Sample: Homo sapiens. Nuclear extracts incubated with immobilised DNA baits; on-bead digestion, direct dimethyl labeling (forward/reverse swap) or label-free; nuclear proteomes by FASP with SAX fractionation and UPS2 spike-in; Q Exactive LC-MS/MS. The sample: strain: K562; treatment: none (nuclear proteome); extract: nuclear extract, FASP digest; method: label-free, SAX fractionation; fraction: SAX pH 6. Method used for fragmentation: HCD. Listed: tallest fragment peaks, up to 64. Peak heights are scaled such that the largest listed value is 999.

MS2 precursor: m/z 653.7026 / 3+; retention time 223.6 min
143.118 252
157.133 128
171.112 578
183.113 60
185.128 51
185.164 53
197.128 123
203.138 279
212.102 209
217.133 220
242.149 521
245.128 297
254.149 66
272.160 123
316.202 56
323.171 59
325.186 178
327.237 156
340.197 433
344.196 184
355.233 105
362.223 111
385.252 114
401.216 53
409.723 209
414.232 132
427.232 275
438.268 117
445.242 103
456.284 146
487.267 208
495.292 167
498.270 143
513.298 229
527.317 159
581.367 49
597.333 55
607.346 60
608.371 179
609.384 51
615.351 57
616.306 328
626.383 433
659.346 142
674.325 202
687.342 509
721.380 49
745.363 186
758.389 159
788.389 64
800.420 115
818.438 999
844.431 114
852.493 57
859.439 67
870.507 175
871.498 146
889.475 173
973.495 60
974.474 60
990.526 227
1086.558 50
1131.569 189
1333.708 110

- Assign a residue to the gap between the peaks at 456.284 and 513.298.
  The residue matching the gap of 57.014 is glycine (G), residue mass 57.021.

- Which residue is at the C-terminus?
  Leucine or isoleucine, L/I.

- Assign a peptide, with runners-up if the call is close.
  VAALTGLPFVTAPNKFEAL
Probability correct: 0.99
Alternative assignments: none in contention

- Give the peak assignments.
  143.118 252 a(2)
157.133 128 n/a
171.112 578 b(2)
183.113 60 n/a
185.128 51 y(2)-18
185.164 53 n/a
197.128 123 n/a
203.138 279 y(2)
212.102 209 int(PN)
217.133 220 int(PF-28)
242.149 521 b(3)
245.128 297 int(PF)
254.149 66 int(LTG-18)
272.160 123 int(LTG)
316.202 56 n/a
323.171 59 n/a
325.186 178 n/a
327.237 156 a(4)
340.197 433 int(PNK)
344.196 184 int(PFV)
355.233 105 b(4)
362.223 111 n/a
385.252 114 n/a
401.216 53 n/a
409.723 209 y(7)(2+)
414.232 132 n/a
427.232 275 n/a
438.268 117 b(5)-18
445.242 103 y(8)(2+)
456.284 146 b(5)
487.267 208 int(PNKF)
495.292 167 b(6)-18
498.270 143 n/a
513.298 229 b(6)
527.317 159 n/a
581.367 49 n/a
597.333 55 n/a
607.346 60 y(5)
608.371 179 b(7)-18
609.384 51 n/a
615.351 57 n/a
616.306 328 int(PNKFE)
626.383 433 b(7)
659.346 142 n/a
674.325 202 n/a
687.342 509 int(PNKFEA)
721.380 49 y(6)
745.363 186 n/a
758.389 159 n/a
788.389 64 n/a
800.420 115 y(7)-18
818.438 999 y(7)
844.431 114 n/a
852.493 57 b(9)-18
859.439 67 n/a
870.507 175 b(9)
871.498 146 n/a
889.475 173 y(8)
973.495 60 y(9)-17
974.474 60 n/a
990.526 227 y(9)
1086.558 50 n/a
1131.569 189 n/a
1333.708 110 y(12)

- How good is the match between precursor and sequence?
  Computed m/z 653.7032, giving -0.9 ppm error.

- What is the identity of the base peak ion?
  m/z 818.438 is identified as y(7), representing the last 7 residues (PNKFEAL), charge 1+.